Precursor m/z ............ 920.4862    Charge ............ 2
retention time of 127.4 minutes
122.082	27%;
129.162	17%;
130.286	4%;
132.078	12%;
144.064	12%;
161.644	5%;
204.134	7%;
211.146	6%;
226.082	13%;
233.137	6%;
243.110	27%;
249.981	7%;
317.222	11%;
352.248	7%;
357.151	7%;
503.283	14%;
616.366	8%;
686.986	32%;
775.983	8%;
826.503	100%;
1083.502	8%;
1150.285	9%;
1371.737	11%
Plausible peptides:
* NQGGLGDMQIPLIADLGK (prob. 0.90)
Modifications: none; Molecular formula: C79H134N22O26S; Theoretical neutral mass: 1838.9560 Da; Mass error: +1.0 ppm; Share of listed intensity explained: 54%; Cleavages seen: 7 of 17; Protein match: thioredoxin-dependent peroxiredoxin (GSPATT00030773001, A0BNL8); Measured neutral mass: 1838.958 Da; Order taken from the database: N1-Q2, L5-I10, P11-L12, A14-D15, G17-K18
Interpreted peaks: 204.134 y2, 211.146 internal IP, 226.082 b2-17, 243.110 b2, 317.222 y3, 357.151 b4, 503.283 y5, 616.366 y6, 826.503 y8

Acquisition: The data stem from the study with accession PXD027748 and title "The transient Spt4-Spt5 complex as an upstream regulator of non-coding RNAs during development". The sample was taken from Paramecium tetraurelia. The study examines the role of the Spt4-Spt5 elongation complex in germline non-coding transcription during meiosis in Paramecium tetraurelia. Cells expressing 3xFLAG-tagged Spt4mB or Spt5m, and control cells, were harvested at the start of the sexual cycle, and anti-FLAG pull-downs were analysed by mass spectrometry to identify interacting proteins. Anti-FLAG M2 agarose immunoprecipitation from whole-cell lysates, glycine or 3xFLAG peptide elution; TCEP reduction, MMTS blocking, trypsin digestion; nanoACQUITY RP-18 nano-LC, 160 min ACN gradient, Q Exactive data-dependent MS/MS. Experimental condition: material: whole-cell extract; time: beginning of sexual cycle (meiosis); medium: WGP medium, then starved; extract: anti-FLAG immunoprecipitate. Enzymatic digestion was performed using trypsin. Instrument: Q Exactive.